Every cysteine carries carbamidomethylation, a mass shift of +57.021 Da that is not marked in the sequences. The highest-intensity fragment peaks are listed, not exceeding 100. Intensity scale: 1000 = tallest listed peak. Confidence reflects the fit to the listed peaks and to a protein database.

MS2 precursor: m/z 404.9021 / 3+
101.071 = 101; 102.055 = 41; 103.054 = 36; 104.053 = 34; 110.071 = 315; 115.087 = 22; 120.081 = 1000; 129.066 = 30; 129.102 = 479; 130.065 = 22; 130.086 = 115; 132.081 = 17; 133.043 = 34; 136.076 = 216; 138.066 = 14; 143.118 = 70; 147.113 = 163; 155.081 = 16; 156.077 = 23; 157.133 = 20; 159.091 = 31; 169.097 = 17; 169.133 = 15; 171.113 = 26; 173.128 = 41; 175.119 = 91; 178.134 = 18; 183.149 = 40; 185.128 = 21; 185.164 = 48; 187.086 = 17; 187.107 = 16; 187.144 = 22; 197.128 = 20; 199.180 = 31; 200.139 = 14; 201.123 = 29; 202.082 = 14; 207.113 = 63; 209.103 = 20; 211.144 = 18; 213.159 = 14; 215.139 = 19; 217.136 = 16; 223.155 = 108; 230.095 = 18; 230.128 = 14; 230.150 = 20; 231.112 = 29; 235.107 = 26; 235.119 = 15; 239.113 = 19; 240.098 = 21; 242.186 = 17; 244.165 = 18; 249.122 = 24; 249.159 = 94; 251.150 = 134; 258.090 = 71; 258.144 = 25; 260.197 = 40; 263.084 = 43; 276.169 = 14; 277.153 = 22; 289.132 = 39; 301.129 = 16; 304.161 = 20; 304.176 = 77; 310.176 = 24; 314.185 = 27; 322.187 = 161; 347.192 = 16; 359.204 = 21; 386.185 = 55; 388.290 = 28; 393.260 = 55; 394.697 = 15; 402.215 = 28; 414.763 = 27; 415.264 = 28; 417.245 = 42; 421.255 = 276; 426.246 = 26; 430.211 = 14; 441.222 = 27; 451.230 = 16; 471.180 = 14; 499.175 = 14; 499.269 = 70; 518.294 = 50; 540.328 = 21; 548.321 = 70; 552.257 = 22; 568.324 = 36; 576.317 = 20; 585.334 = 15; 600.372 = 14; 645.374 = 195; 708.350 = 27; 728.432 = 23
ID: HIAVFPCKIK (99%)
PTMs: only the fixed ones
Share of listed intensity explained: 64%
Backbone bonds with an ion: 8 of 9
Neutral mass: 1211.684 Da
Residues whose order the peaks leave open: H1-I2
What each peak is: 110.071 [imm(H)] | 120.081 [imm(F)] | 129.102 [y1-18] | 130.086 [y1-17] | 133.043 [imm(C(cam))] | 143.118 [int AV-28] | 147.113 [y1] | 157.133 [int IA-28] | 171.113 [int AV] | 185.128 [int IA] | 223.155 [a2] | 230.095 [int PC-28] | 242.186 [y2-18] | 251.150 [b2] | 258.090 [int PC] | 260.197 [y2] | 289.132 [int CK] | 304.176 [b3-18] | 322.187 [b3] | 386.185 [int PCK] | 388.290 [y3] | 393.260 [a4] | 402.215 [int CKI] | 421.255 [b4] | 499.269 [int PCKI] | 540.328 [a5] | 548.321 [y4] | 568.324 [b5] | 645.374 [y5]

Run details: Sample organism: Homo sapiens. Sample details: method: strong cation exchange fractionation; extract: strong cation exchange peptide fraction; fraction: SCX fraction X. The proteins were cleaved with trypsin. Tandem mass spectra were obtained by HCD.